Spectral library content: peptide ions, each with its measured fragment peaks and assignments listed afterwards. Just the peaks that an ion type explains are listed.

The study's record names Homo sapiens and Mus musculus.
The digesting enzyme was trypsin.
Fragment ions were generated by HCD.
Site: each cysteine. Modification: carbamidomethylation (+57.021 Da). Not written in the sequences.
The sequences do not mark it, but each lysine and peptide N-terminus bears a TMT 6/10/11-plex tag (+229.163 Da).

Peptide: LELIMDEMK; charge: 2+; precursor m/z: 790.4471
230.170 999 whole tag
243.133 31 int. EL
315.259 257 a1
343.254 360 b1
376.275 320 y1
444.301 136 a2
472.296 750 b2
507.315 278 y2
557.386 125 a3
585.380 641 b3
618.346 58 y3-H2O
636.358 500 y3
670.469 76 a4
698.464 421 b4
751.383 215 y4
781.435 63 parent-H2O²⁺
829.504 156 b5
882.423 422 y5
944.529 463 b6
995.509 244 y6
1073.570 201 b7
1108.590 173 y7
1204.609 78 b8
1219.631 29 y8-H2O
1237.632 194 y8
How sure: 0.99